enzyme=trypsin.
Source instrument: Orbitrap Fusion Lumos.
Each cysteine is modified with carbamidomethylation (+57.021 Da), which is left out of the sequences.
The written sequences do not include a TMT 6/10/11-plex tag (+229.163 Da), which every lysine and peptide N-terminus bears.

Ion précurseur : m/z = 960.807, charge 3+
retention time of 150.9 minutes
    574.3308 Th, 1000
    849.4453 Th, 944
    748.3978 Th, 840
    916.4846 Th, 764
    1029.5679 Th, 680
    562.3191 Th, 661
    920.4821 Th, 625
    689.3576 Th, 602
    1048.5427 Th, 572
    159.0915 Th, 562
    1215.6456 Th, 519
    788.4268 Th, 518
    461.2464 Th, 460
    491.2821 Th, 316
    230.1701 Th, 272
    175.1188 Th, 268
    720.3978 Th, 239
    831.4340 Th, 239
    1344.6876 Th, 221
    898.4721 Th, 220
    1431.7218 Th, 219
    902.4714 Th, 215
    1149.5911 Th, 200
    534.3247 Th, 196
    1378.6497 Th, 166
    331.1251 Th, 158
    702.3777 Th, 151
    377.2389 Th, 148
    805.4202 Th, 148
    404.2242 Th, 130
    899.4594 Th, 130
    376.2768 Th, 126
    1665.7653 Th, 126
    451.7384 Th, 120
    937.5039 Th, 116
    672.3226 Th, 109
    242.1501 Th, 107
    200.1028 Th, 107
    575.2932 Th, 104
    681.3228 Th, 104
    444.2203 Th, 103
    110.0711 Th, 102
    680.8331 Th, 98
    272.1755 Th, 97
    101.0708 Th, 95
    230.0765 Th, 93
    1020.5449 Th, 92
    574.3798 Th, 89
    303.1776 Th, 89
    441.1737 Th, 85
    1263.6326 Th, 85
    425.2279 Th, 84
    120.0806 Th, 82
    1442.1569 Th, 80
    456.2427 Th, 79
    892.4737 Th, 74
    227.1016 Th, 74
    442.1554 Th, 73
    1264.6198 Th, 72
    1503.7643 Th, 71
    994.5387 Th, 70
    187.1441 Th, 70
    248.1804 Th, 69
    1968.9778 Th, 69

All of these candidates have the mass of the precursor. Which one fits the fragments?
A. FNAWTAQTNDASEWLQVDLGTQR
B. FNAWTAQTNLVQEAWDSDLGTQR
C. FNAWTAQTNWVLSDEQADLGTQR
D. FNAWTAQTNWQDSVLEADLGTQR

FNAWTAQTNDASEWLQVDLGTQR (A). Tally of matched b and y ions: 23 for A, 15 for B, 16 for C and 16 for D.

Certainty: 0.99
Peak labels:
ion	m/z
y1	175.1188
y2	303.1776
y3	404.2242
y4	461.2464
y5	574.3308
y6	689.3576
y7	788.4268
y8	916.4846
y9	1029.5679
y10	1215.6456
y11	1344.6876
y12	1431.7218
b1	377.2389
b2	491.2821
b3	562.3191
b4	748.3978
b5	849.4453
b6	920.4821
b7	1048.5427
b8	1149.5911
b9	1263.6326
b10	1378.6497
b13	1665.7653
y4-NH3	444.2203
y8-H2O	898.4721
y8-NH3	899.4594
b5-H2O	831.4340
b6-H2O	902.4714
a3	534.3247
a4	720.3978
a7	1020.5449
internal AQ	200.1028
internal ND	230.0765
internal LQ	242.1501
internal TND	331.1251
internal LQVD	456.2427
immonium Q	101.0708
immonium F	120.0806
immonium W	159.0915
tag ion	230.1701